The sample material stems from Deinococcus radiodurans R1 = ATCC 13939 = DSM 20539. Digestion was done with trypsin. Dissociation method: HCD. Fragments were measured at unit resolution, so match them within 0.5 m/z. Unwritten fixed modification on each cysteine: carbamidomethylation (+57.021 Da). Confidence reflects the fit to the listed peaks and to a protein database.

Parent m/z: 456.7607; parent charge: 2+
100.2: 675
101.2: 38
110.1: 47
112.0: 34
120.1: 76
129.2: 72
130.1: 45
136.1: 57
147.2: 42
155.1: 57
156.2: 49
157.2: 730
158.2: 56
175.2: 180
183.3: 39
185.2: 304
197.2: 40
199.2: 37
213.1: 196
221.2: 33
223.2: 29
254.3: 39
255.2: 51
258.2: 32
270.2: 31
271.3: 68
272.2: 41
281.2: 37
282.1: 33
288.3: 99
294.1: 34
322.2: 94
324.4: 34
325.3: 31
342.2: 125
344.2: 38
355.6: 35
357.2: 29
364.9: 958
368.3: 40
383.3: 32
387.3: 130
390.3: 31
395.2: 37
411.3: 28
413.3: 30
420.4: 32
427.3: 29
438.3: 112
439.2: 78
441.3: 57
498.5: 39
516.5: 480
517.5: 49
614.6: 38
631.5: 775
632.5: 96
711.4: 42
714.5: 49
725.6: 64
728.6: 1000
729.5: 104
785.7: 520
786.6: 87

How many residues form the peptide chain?
Residue count: 8.

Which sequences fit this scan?
ALPDEVLR
Conf.: firm

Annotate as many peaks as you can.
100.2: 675 [n/a]
101.2: 38 [n/a]
110.1: 47 [n/a]
112.0: 34 [n/a]
120.1: 76 [n/a]
129.2: 72 [n/a]
130.1: 45 [n/a]
136.1: 57 [n/a]
147.2: 42 [n/a]
155.1: 57 [n/a]
156.2: 49 [n/a]
157.2: 730 [a2 or y1-18]
158.2: 56 [n/a]
175.2: 180 [y1]
183.3: 39 [n/a]
185.2: 304 [b2]
197.2: 40 [n/a]
199.2: 37 [n/a]
213.1: 196 [n/a]
221.2: 33 [n/a]
223.2: 29 [n/a]
254.3: 39 [a3]
255.2: 51 [n/a]
258.2: 32 [n/a]
270.2: 31 [n/a]
271.3: 68 [y2-17]
272.2: 41 [n/a]
281.2: 37 [n/a]
282.1: 33 [n/a]
288.3: 99 [y2]
294.1: 34 [n/a]
322.2: 94 [n/a]
324.4: 34 [n/a]
325.3: 31 [n/a]
342.2: 125 [n/a]
344.2: 38 [n/a]
355.6: 35 [n/a]
357.2: 29 [n/a]
364.9: 958 [y6^2+]
368.3: 40 [n/a]
383.3: 32 [n/a]
387.3: 130 [y3]
390.3: 31 [n/a]
395.2: 37 [n/a]
411.3: 28 [n/a]
413.3: 30 [n/a]
420.4: 32 [n/a]
427.3: 29 [n/a]
438.3: 112 [n/a]
439.2: 78 [n/a]
441.3: 57 [n/a]
498.5: 39 [n/a]
516.5: 480 [y4]
517.5: 49 [y4 isotope]
614.6: 38 [n/a]
631.5: 775 [y5]
632.5: 96 [y5 isotope]
711.4: 42 [n/a]
714.5: 49 [n/a]
725.6: 64 [n/a]
728.6: 1000 [y6]
729.5: 104 [y6 isotope]
785.7: 520 [n/a]
786.6: 87 [n/a]

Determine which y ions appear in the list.
y1, y2, y3, y4, y5 and y6.

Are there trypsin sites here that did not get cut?
Count: 0.